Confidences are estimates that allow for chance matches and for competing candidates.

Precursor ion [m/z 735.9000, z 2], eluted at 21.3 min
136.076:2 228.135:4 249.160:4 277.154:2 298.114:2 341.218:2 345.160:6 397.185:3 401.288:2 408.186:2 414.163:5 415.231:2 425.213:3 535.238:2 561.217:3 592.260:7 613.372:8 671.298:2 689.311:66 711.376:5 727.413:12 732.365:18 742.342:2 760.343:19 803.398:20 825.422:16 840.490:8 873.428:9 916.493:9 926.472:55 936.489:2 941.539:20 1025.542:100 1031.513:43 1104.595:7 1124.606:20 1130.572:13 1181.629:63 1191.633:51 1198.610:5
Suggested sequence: LNLVDLAGSENIGR (prob. 0.90)
Modified residues: none
Elemental formula: C62H107N19O22
Calculated monoisotopic mass: 1469.7838 Da
Precursor mass error: +1.1 ppm
Measured neutral mass: 1469.785 Da
Order not shown by the fragments: L1-N2, G8-R14
Explained peaks: 228.14 b2, 341.22 b3, 732.37 y7, 803.40 y8, 916.49 y9, 1031.51 y10, 1130.57 y11
Probably co-isolated: YLSYTLNPDLIR (2+, m/z 734.40): 277.15 b2, 401.29 y3, 613.37 y5, 727.41 y6, 840.49 y7, 941.54 y8, 1191.63 y10

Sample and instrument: Proteolytic enzyme: trypsin.